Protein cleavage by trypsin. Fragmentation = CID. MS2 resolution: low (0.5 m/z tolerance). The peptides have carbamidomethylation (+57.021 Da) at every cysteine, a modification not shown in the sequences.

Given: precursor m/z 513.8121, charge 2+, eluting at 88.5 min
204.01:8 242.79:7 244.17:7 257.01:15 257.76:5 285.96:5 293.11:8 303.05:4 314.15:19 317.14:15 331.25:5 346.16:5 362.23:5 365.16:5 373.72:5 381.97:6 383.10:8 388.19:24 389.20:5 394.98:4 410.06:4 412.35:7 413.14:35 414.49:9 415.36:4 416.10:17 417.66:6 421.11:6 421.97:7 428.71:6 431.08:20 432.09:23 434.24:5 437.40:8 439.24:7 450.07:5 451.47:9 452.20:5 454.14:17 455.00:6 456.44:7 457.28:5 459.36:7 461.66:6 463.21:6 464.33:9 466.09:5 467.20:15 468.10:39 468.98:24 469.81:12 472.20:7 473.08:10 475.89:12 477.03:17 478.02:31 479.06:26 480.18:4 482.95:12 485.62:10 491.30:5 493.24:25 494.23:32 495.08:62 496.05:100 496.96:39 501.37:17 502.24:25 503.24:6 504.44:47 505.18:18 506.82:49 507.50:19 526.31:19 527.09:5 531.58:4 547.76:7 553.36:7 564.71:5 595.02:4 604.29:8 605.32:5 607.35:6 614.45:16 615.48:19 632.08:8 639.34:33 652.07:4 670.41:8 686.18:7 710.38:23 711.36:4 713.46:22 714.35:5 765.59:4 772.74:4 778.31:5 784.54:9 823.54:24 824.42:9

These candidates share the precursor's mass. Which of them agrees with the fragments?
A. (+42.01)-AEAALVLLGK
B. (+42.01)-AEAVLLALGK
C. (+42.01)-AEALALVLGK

Option B.

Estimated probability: 0.99
Interpreted peaks: 204.01 = y2 | 314.15 = b3 | 317.14 = y3 | 388.19 = y4 | 389.20 = y4 iso1 | 413.14 = b4 | 501.37 = y5 | 504.44 = precursor-H2O²⁺ | 526.31 = b5 | 614.45 = y6 | 639.34 = b6 | 710.38 = b7 | 711.36 = b7 iso1 | 713.46 = y7 | 714.35 = y7 iso1 | 784.54 = y8 | 823.54 = b8 | 824.42 = b8 iso1